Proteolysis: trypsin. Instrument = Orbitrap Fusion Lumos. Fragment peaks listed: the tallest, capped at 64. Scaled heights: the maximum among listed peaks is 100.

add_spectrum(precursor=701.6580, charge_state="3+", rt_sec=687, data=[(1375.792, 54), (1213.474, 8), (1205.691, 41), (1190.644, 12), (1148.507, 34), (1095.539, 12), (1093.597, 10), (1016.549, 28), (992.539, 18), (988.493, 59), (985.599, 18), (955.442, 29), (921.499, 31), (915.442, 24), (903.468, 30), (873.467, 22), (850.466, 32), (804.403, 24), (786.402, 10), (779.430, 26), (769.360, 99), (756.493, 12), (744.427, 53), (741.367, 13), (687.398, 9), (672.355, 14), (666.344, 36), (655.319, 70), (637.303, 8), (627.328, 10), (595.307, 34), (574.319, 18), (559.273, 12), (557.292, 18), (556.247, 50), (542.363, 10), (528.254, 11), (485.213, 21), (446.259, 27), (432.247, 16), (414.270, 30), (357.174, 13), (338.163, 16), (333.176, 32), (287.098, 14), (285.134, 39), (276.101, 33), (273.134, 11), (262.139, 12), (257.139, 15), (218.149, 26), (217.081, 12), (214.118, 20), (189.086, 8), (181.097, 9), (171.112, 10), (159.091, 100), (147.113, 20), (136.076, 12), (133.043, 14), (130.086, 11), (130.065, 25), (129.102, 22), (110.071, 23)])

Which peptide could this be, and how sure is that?
- HFAEAVNWC(cam)DEGLQIDAK (prob. 99%)

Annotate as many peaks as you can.
110.071 imm H, 129.102 y1-H2O, 130.086 y1-NH3, 133.043 imm C(cam), 147.113 y1, 159.091 imm W, 171.112 int AV, 214.118 int VN, 218.149 y2, 257.139 a2, 285.134 b2, 333.176 y3, 338.163 b3-H2O, 357.174 int QID, 446.259 y4, 485.213 b4, 528.254 a5, 556.247 b5, 557.292 y5-NH3, 574.319 y5, 627.328 a6, 637.303 b6-H2O, 655.319 b6, 687.398 y6, 741.367 a7, 744.427 y7, 769.360 b7, 873.467 y8, 955.442 b8, 988.493 y9, 1213.474 b10-NH3

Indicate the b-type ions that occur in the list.
b2, b4, b5, b6, b7 and b8.